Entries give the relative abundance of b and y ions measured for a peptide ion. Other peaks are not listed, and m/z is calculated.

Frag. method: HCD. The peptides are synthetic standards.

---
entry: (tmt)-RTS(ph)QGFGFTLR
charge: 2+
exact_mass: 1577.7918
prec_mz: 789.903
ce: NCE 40
mz: [175.119, 288.203, 386.271, 389.251, 536.319, 593.341, 740.409, 797.430, 925.489]
intensity: [100, 16, 27, 7, 4, 10, 8, 11, 8]
annotation: ["y1", "y2", "b1", "y3", "y4", "y5", "y6", "y7", "y8"]

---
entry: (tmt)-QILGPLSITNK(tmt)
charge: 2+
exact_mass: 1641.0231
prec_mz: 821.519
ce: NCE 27
mz: [358.229, 376.276, 471.313, 490.319, 501.313, 529.824, 584.397, 586.366, 591.366, 641.418, 642.908, 704.450, 791.482, 851.555, 904.567, 938.587, 1001.619, 1051.671, 1058.641, 1152.719, 1171.725, 1284.809]
intensity: [74, 25, 92, 14, 2, 2, 100, 2, 29, 53, 4, 11, 22, 14, 1, 9, 33, 7, 60, 5, 36, 22]
annotation: ["b1", "y1", "b2", "y2", "y7^2", "y8^2", "b3", "y9^2", "y3", "b4", "y10^2", "y4", "y5", "b6", "y6", "b7", "y7", "b8", "y8", "b9", "y9", "y10"]

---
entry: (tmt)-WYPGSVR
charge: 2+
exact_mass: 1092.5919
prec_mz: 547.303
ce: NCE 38
mz: [175.119, 274.187, 361.219, 416.250, 418.241, 515.294, 579.313, 676.366, 678.357, 733.387, 820.419, 919.488]
intensity: [100, 8, 3, 66, 4, 60, 80, 1, 38, 23, 38, 10]
annotation: ["y1", "y2", "y3", "b1", "y4", "y5", "b2", "b3", "y6", "b4", "b5", "b6"]

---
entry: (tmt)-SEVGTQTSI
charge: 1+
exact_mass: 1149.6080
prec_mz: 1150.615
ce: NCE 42
mz: [219.134, 317.202, 446.245, 545.313, 602.335, 703.382, 831.441]
intensity: [2, 41, 100, 20, 26, 8, 5]
annotation: ["y2", "b1", "b2", "b3", "b4", "b5", "b6"]

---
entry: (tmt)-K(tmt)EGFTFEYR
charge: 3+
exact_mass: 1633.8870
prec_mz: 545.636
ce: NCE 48
mz: [175.119, 294.218, 338.182, 358.739, 387.250, 460.784, 467.225, 511.308, 584.842, 587.428, 614.293, 649.363, 715.341, 716.471, 773.492, 862.409, 919.431, 1021.608, 1048.473]
intensity: [82, 6, 100, 20, 33, 37, 6, 32, 5, 3, 7, 2, 5, 2, 2, 2, 12, 2, 3]
annotation: ["y1", "b1^2", "y2", "b2^2", "b3^2", "b4^2", "y3", "b5^2", "b6^2", "b1", "y4", "b7^2", "y5", "b2", "b3", "y6", "y7", "b5", "y8"]

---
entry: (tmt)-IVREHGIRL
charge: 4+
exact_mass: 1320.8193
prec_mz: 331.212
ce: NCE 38
mz: [132.102, 201.147, 288.203, 288.847, 298.187, 299.716, 343.254, 364.237, 401.287, 432.766, 440.759, 442.323, 458.309, 461.277, 490.293, 595.367, 724.410, 727.466]
intensity: [3, 2, 100, 7, 10, 97, 79, 24, 24, 10, 3, 28, 66, 9, 19, 7, 3, 2]
annotation: ["y1", "y3^2", "y2", "b5^3", "y5^2", "b3^2", "b1", "b4^2", "y3", "b5^2", "y7^2", "b2", "y4", "b6^2", "y8^2", "y5", "y6", "b4"]